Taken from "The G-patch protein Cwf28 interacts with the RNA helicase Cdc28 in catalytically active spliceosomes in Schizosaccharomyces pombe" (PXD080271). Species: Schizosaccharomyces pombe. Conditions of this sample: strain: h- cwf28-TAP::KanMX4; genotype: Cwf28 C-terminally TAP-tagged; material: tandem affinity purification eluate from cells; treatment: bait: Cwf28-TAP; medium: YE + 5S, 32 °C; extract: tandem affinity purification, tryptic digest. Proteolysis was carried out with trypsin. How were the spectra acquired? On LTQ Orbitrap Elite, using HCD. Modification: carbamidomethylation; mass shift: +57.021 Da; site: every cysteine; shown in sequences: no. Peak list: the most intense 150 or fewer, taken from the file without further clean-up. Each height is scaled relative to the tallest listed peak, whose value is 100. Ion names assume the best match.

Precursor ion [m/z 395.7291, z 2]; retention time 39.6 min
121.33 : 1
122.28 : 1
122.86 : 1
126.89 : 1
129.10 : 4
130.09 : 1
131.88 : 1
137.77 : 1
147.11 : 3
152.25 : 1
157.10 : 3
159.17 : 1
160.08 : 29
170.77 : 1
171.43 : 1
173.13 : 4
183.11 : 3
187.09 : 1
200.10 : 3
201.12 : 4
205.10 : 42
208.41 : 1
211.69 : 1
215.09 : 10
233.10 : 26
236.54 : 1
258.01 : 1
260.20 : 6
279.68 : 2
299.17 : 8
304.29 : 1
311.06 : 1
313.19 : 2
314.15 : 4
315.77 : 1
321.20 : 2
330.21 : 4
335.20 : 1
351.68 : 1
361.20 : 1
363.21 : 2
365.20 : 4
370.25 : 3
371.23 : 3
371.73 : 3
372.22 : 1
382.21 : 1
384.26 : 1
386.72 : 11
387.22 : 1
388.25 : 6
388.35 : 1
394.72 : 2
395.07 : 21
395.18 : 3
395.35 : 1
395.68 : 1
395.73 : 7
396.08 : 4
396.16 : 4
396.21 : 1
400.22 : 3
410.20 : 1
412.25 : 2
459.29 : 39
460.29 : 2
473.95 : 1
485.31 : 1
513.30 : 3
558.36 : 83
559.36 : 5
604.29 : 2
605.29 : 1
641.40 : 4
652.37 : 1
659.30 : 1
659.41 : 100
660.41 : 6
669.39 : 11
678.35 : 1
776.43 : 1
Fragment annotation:
| m/z | ion |
|---|---|
| 129.10 | y1-H2O |
| 130.09 | y1-NH3 |
| 147.11 | y1 |
| 173.13 | TV-CO internal |
| 183.11 | TV-H2O internal |
| 200.10 | AQ internal |
| 201.12 | TV internal |
| 205.10 | a2 |
| 215.09 | b2-H2O |
| 233.10 | b2 |
| 260.20 | y2 |
| 279.68 | y5^2 |
| 299.17 | VAQ internal |
| 313.19 | AQL internal |
| 314.15 | b3-H2O |
| 321.20 | y6-H2O^2 |
| 330.21 | y6^2 |
| 370.25 | y3-H2O |
| 371.23 | y3-NH3 |
| 386.72 | precursor-H2O^2 |
| 387.22 | precursor-NH3^2 |
| 388.25 | y3 |
| 395.73 | precursor^2 |
| 400.22 | TVAQ internal |
| 412.25 | VAQL internal |
| 459.29 | y4 |
| 460.29 | y4+i |
| 558.36 | y5 |
| 559.36 | y5+i |
| 641.40 | y6-H2O |
| 659.41 | y6 |
| 660.41 | y6+i |
What it could be:
1. MTVAQLK	99%
Precursor error: +2.3 ppm | Bonds covered: 6 of 6 | From protein: Pre-mRNA-splicing factor sap145 (sap145, Q9UUI3) | Protein's organism: Schizosaccharomyces pombe | Measured neutral mass: 789.444 Da | Order taken from the database: none